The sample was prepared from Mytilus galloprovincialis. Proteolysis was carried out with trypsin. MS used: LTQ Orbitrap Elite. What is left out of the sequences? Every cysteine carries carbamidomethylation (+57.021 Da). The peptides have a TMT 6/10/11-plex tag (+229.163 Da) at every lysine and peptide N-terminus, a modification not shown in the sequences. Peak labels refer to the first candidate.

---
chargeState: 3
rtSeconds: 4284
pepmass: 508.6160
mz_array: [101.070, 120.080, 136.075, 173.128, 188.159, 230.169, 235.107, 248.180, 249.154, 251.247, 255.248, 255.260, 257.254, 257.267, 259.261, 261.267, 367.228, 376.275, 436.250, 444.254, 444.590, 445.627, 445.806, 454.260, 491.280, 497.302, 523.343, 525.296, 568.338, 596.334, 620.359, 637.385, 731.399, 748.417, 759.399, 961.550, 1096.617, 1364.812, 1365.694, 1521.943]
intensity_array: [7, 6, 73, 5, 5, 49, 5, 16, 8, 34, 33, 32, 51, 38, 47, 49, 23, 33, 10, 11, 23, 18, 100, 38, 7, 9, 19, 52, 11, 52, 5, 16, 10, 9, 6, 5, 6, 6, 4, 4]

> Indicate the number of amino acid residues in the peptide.
The peptide is 9 residues long.

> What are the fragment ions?
- y1, 376.275
- y2, 523.343
- y3, 637.385
- b1, 367.228
- b2, 454.260
- b3, 525.296
- b4, 596.334
- b5, 759.399
- y3-NH3, 620.359
- y4-NH3, 748.417
- b2-H2O, 436.250
- a3, 497.302
- a4, 568.338
- a5, 731.399
- Q immonium, 101.070
- F immonium, 120.080
- Y immonium, 136.075
- intact tag, 230.169

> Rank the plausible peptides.
HSAAYQNFK
Match confidence: very strong

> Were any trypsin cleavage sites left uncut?
No missed sites.

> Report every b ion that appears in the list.
b1, b2, b3, b4 and b5.

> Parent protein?
DUF229 domain containing protein (MGAL_10B011742, A0A8B6GZP1), residues 422 to 430.

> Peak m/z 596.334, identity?
It is b4 at m/z 596.334: the first 4 residues (HSAA), charge 1+.